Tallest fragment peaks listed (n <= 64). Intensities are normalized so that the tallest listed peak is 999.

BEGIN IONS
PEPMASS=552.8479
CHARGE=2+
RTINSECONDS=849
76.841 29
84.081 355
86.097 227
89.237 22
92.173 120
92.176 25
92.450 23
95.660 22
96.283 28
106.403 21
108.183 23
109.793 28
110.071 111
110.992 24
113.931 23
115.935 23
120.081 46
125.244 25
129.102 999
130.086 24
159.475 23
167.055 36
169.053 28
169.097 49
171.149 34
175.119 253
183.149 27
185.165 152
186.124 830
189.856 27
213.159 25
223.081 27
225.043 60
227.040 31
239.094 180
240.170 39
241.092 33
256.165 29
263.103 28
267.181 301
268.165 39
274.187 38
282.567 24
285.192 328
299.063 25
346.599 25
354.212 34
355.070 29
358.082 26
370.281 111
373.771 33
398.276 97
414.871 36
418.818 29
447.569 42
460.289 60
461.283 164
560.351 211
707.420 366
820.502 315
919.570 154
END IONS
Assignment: GKVLFVGTKR
P(correct): 99%
Competing matches: none close
Molecular formula: C51H89N15O12
Precursor mass error: -0.2 ppm
Explained intensity: 62%
Backbone bonds with an ion: 6 of 9
Protein: Small ribosomal subunit protein uS2 (rpsB, B6EK57)
Protein positions: 65-74
Organism: Aliivibrio salmonicida
Measured neutral mass: 1103.681 Da
Ion assignments: 186.12 = b2; 707.42 = y6; 84.08 = immonium K-NH3; 285.19 = b3; 820.50 = y7; 267.18 = b3-H2O; 175.12 = y1; 86.10 = immonium L/I; 560.35 = y5; 461.28 = y4; 919.57 = y8; 185.17 = int. VL-CO; 370.28 = a4; 398.28 = b4; 460.29 = y8++; 169.10 = b2-NH3; 120.08 = immonium F; 268.17 = b3-NH3; 354.21 = y6++; 213.16 = int. VL

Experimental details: Sample species: Aliivibrio salmonicida LFI1238. Experimental condition: strain: LFI1238; medium: minimal medium with 1% beta-chitin as sole carbon source; time: mid-exponential phase. Protease for the digest: trypsin. The fragmentation method was HCD, and the measurements were made on Q Exactive.